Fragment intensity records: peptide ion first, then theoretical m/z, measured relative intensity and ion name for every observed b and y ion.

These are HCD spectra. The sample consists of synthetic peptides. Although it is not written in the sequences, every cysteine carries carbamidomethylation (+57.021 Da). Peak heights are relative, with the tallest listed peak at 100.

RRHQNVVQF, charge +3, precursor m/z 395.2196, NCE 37
166.0863	28	y1
225.6378	3	b3 2+
289.6671	6	b4 2+
313.2095	3	b2
346.6886	100	b5 2+
396.2228	34	b6 2+
445.7570	11	b7 2+
509.7863	3	b8 2+
578.3270	1	b4
692.3699	4	b5
791.4384	3	b6

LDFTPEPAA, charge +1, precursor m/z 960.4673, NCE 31
161.0921	3	y2
229.1183	6	b2
258.1448	100	y3
376.1867	10	b3
387.1874	2	y4
477.2344	12	b4
484.2402	30	y5
574.2871	3	b5
585.2878	4	y6
703.3297	4	b6

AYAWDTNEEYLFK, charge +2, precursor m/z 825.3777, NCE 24
147.1128	13	y1
235.1077	95	b2
294.1812	25	y2
306.1448	68	b3
407.2653	16	y3
492.2242	15	b4
570.3286	14	y4
607.2511	9	b5
672.8090	29	y10 2+
699.3712	9	y5
708.3275	21	y11 2+
789.8592	6	y12 2+
822.3417	1	b7
828.4138	10	y6
942.4567	19	y7
951.3843	2	b8
1043.5044	41	y8
1080.4269	2	b9
1158.5314	100	y9
1243.4902	2	b10
1344.6107	57	y10
1356.5742	2	b11
1415.6478	38	y11
1503.6427	1	b12

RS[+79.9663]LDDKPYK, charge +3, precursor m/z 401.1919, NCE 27
147.1128	24	y1
204.1181	9	y3 2+
268.1656	17	y4 2+
310.1761	20	y2
324.1068	8	b2
325.6790	100	y5 2+
383.1925	3	y6 2+
407.2289	96	y3
439.7346	2	y7 2+
446.6999	4	b7 2+
528.2315	4	b8 2+
535.3239	4	y4
552.2178	29	b4
650.3508	5	y5
667.2447	9	b5
765.3777	2	y6
795.3397	3	b6

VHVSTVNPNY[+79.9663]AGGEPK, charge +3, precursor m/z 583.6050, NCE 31
147.1128	4	y1
237.1346	28	b2
244.1656	38	y2
336.2030	21	b3
417.7271	3	b8 2+
423.2350	4	b4
430.2296	3	y4
487.2511	16	y5
506.7104	100	y9 2+
524.2827	15	b5
558.2882	20	y6
563.7319	2	y10 2+
596.2634	4	b10 2+
623.3511	14	b6
737.3940	30	b7
801.3179	20	y7
915.3608	15	y8
948.4897	2	b9
1012.4136	19	y9
1126.4564	1	y10

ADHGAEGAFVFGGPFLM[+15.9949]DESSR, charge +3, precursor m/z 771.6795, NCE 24
175.1190	3	y1
262.1510	4	y2
324.1302	2	b3
349.1830	9	y3
355.1486	2	b8 2+
427.1896	4	y7 2+
428.6828	15	b9 2+
452.1888	3	b5
478.2256	23	y4
549.2502	100	y9 2+
551.7513	6	b11 2+
577.7610	46	y10 2+
580.2620	7	b12 2+
581.2314	4	b6
593.2526	16	y5
606.2717	27	y11 2+
608.7727	5	b13 2+
638.2529	4	b7
657.2991	3	b14 2+
679.8059	43	y12 2+
709.2900	24	b8
729.3401	5	y13 2+
730.8333	4	b15 2+
740.2880	35	y6
787.3754	2	b16 2+
802.8743	2	y14 2+
853.3720	20	y7
856.3584	61	b9
860.8931	2	b17 2+
955.4268	62	b10
1000.4404	7	y8
1097.4932	34	y9
1102.4952	18	b11
1154.5146	17	y10
1159.5167	14	b12
1211.5361	40	y11
1216.5382	28	b13
1358.6045	22	y12
1457.6730	1	y13
1460.6593	2	b15

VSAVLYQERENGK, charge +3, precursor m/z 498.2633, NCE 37
147.1128	14	y1
187.1077	25	b2
204.1343	17	y2
258.1448	62	b3
318.1772	9	y3
357.2133	1	b4
430.7147	9	y7 2+
447.2198	3	y4
512.2463	42	y8 2+
568.7884	43	y9 2+
603.3209	18	y5
618.3226	16	y10 2+
653.8411	8	y11 2+
697.3572	9	y12 2+
732.3635	31	y6
860.4221	59	y7
1023.4854	100	y8
1136.5695	52	y9
1235.6378	5	y10

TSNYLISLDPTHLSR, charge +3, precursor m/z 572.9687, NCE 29
175.1190	6	y1
189.0870	29	b2
256.6506	5	y4 2+
262.1510	10	y2
303.1299	18	b3
355.7008	52	y6 2+
375.2350	11	y3
413.2143	25	y7 2+
466.1932	21	b4
469.7563	16	y8 2+
512.2939	11	y4
513.2723	82	y9 2+
569.8144	97	y10 2+
579.2773	10	b5
613.3416	5	y5
626.3564	62	y11 2+
692.3614	4	b6
707.8881	21	y12 2+
710.3944	100	y6
764.9095	18	y13 2+
808.4255	7	y14 2+
825.4213	42	y7
938.5054	16	y8
1025.5375	65	y9
1138.6215	21	y10

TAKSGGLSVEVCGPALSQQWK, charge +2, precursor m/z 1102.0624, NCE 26
301.1870	12	b3
333.1921	31	y2
388.2191	21	b4
445.2405	11	b5
461.2507	19	y3
589.3093	11	y4
615.3461	50	b7
676.3413	85	y5
702.3781	12	b8
789.4254	29	y6
801.4465	53	b9
930.4891	54	b10
935.9700	7	b19 2+
951.9725	9	y18 2+
957.5153	39	y8
1014.5367	73	y9
1016.0200	89	y19 2+
1029.0096	38	b20 2+
1029.5575	100	b11
1174.5674	97	y10
1189.5881	31	b12
1246.6096	26	b13
1273.6357	53	y11
1402.6783	55	y12
1414.6995	10	b15
1501.7468	18	y13
1527.7836	28	b16
1588.7788	26	y14

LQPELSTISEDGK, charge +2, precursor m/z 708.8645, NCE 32
147.1128	2	y1
204.1343	8	y2
242.1499	45	b2
319.1612	6	y3
448.2038	3	y4
535.2358	23	y5
588.2932	52	y11 2+
648.3199	9	y6
749.3676	11	y7
836.3996	31	y8
949.4836	34	y9
1078.5262	12	y10
1175.5790	100	y11

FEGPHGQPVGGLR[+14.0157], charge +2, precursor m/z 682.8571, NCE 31
189.1346	22	y1
334.1397	3	b3
416.2616	11	y4
467.7645	32	y9 2+
516.2909	26	y10 2+
544.8016	100	y11 2+
568.2514	19	b5
609.3229	20	y12 2+
612.3828	82	y6
625.2729	6	b6
740.4413	15	y7
753.3315	29	b7
797.4628	63	y8
934.5217	19	y9
1063.4956	4	b11
1088.5959	12	y11
1176.5796	4	b12

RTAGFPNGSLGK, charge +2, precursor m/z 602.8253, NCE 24
147.1128	62	y1
204.1343	92	y2
317.2183	28	y3
386.2146	10	b4
444.7198	12	b9 2+
461.2718	20	y5
529.7725	10	b11 2+
533.2831	56	b5
575.3148	15	y6
672.3675	52	y7
744.3787	22	b7
801.4002	19	b8
888.4323	50	b9
1001.5163	100	b10
1048.5422	16	y11
1058.5377	69	b11